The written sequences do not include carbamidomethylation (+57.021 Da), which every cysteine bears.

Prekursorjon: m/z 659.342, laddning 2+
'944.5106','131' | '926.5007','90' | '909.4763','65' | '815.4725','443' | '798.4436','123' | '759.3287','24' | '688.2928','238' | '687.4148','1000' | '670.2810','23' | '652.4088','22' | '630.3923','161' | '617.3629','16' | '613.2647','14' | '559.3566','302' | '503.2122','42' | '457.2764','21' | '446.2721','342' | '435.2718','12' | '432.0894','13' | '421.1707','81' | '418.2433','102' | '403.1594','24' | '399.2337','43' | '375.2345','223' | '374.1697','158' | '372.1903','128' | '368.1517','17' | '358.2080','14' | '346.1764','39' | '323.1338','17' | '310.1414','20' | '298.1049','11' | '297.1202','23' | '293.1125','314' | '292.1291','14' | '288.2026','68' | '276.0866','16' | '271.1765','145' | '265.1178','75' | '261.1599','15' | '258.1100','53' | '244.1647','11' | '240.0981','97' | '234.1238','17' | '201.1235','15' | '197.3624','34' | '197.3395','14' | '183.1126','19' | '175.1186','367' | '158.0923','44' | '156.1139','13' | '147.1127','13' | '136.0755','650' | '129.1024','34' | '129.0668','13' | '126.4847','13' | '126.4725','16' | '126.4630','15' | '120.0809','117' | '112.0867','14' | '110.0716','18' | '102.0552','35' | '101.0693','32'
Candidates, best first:
1) (pyro)-QVYEQGALASIR (very high, 99%)
Calculated mass: 1316.6725 Da
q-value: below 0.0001
Source protein: CSN8/PSMD8/EIF3K domain-containing protein (SMACR_03534, A0A8S9A2V4)
Species: Sordaria macrospora
Order taken from the database: Q1-Y3
Labelled peaks: 101.0693: Q immonium, 102.0552: E immonium, 112.0867: R-NH3 immonium, 129.0668: internal-GA, 136.0755: Y immonium, 158.0923: y1-NH3, 175.1186: y1, 183.1126: a2, 201.1235: internal-SI, 240.0981: internal-EQ-H2O, 258.1100: internal-EQ, 265.1178: internal-YE-CO, 271.1765: y2-NH3, 288.2026: y2, 293.1125: internal-YE, 346.1764: a3, 358.2080: y3-NH3, 374.1697: b3, 375.2345: y3, 399.2337: y8-H2O²⁺, 403.1594: internal-YEQ-H2O, 421.1707: internal-YEQ, 446.2721: y4, 503.2122: b4, 559.3566: y5, 613.2647: b5-H2O, 630.3923: y6, 670.2810: b6-H2O, 687.4148: y7, 688.2928: b6, 759.3287: b7, 798.4436: y8-NH3, 815.4725: y8, 926.5007: y9-H2O, 944.5106: y9

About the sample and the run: Source organism: Sordaria macrospora. Sample conditions: strain: R19027 (wild type); genotype: wild type; genome: PRJNA391581; material: mycelium; time: 7 days; medium: BMM liquid medium; method: trypsin digestion, pH 8. Proteolysis was carried out with trypsin.